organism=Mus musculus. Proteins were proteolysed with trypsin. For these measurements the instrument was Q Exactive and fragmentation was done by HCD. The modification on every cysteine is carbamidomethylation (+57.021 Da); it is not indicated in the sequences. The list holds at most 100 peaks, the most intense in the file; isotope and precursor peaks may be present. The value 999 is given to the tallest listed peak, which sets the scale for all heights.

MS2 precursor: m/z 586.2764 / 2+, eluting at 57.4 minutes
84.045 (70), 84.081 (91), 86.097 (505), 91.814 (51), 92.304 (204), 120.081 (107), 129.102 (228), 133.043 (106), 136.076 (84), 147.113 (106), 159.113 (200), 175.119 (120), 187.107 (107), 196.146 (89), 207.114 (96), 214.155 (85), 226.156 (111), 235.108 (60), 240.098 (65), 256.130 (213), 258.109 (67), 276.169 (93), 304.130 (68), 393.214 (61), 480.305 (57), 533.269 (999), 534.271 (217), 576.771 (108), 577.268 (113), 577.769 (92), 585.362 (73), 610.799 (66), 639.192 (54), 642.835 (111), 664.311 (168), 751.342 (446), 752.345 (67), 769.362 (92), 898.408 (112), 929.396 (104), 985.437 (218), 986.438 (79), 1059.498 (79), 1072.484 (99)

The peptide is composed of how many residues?
It has 11 residues.

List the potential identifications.
VSSFSMPSSSR
Probability: 0.99

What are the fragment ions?
533.269 y5
751.342 y7
985.437 y9
534.271 y5+i
256.130 b3-H2O
159.113 a2
664.311 y6
175.119 y1
577.268 parent-H2O^2
898.408 y8
120.081 immonium F
187.107 b2
1072.484 y10
207.114 internal SF-CO
577.769 parent-H2O^2+i
986.438 y9+i
752.345 y7+i
235.108 internal SF

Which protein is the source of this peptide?
Inositol 1,4,5-trisphosphate-gated calcium channel ITPR3 (Itpr3, P70227), residues 1830 to 1840.

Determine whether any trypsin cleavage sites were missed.
No.

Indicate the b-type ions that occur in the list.
b2.